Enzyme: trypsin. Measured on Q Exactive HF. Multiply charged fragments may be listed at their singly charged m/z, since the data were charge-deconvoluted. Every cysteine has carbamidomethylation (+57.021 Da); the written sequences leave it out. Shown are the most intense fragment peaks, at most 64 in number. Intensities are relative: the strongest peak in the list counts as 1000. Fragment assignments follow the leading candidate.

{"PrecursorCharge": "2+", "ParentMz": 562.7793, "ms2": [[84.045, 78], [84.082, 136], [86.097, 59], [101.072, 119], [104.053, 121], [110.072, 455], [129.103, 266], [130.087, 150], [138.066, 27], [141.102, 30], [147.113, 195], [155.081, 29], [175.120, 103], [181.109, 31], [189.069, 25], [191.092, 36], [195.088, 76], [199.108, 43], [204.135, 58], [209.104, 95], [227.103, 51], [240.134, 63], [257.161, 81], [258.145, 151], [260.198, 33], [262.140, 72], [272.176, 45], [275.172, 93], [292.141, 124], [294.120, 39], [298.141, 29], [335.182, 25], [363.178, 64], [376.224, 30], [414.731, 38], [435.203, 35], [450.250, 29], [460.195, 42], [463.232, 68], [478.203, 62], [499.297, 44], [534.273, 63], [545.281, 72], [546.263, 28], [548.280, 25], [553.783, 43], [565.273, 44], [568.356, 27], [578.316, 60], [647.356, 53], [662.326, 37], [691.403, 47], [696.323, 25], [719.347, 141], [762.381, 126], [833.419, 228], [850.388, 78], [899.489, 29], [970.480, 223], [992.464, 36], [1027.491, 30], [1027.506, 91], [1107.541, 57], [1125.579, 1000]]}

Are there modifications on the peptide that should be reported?
No modification to report.

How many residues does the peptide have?
A total of 11 residues.

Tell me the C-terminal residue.
Lysine, symbol K.

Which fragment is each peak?
147.113 -> y1 | 275.172 -> y2 | 463.232 -> y4 | 534.273 -> y5 | 647.356 -> y6 | 762.381 -> y7 | 833.419 -> y8 | 970.480 -> y9 | 1027.506 -> y10 | 155.081 -> b2 | 292.141 -> b3 | 363.178 -> b4 | 478.203 -> b5 | 662.326 -> b7 | 719.347 -> b8 | 850.388 -> b9 | 129.103 -> y1-H2O | 130.087 -> y1-NH3 | 257.161 -> y2-H2O | 258.145 -> y2-NH3 | 460.195 -> b5-H2O | 335.182 -> a4 | 181.109 -> HA-CO internal | 189.069 -> GM internal | 195.088 -> GH internal | 209.104 -> HA internal | 84.045 -> Imm-Q-NH3 | 84.082 -> Imm-K-NH3 | 86.097 -> Imm-L/I | 101.072 -> Imm-Q | 104.053 -> Imm-M | 110.072 -> Imm-H

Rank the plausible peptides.
PGHADLAGMQK (0.99)

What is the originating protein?
Chorismate synthase (aroC, A0ABY3ZBI2), residues 115 to 125.

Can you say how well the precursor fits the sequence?
The theoretical m/z is 562.7795, which gives an error of -0.3 ppm.